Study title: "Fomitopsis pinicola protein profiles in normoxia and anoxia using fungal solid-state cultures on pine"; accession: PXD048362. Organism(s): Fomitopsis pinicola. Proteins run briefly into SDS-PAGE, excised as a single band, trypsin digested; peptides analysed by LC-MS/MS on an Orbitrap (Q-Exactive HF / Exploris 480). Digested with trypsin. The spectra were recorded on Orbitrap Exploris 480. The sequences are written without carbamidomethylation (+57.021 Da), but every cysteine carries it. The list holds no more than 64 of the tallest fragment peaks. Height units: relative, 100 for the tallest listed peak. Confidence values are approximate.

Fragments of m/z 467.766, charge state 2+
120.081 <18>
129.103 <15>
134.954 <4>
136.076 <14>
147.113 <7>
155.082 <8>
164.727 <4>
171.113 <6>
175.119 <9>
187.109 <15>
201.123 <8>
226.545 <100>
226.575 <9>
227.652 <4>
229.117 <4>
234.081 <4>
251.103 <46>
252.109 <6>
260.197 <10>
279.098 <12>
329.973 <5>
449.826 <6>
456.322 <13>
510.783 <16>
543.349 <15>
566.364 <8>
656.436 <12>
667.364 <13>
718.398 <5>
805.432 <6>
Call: DYLSPVLK
Confidence: 0.99
Also possible: nothing close
Elemental formula: C44H71N9O13
Backbone bonds with an ion: 5 of 7
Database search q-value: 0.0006
Peak labels:
120.081 <18> "?"
129.103 <15> "y1-18"
134.954 <4> "?"
136.076 <14> "imm(Y)"
147.113 <7> "y1"
155.082 <8> "?"
164.727 <4> "?"
171.113 <6> "?"
175.119 <9> "?"
187.109 <15> "?"
201.123 <8> "?"
226.545 <100> "?"
226.575 <9> "?"
227.652 <4> "?"
229.117 <4> "?"
234.081 <4> "?"
251.103 <46> "a2"
252.109 <6> "?"
260.197 <10> "y2"
279.098 <12> "b2"
329.973 <5> "?"
449.826 <6> "?"
456.322 <13> "y4"
510.783 <16> "?"
543.349 <15> "y5"
566.364 <8> "?"
656.436 <12> "y6"
667.364 <13> "?"
718.398 <5> "?"
805.432 <6> "?"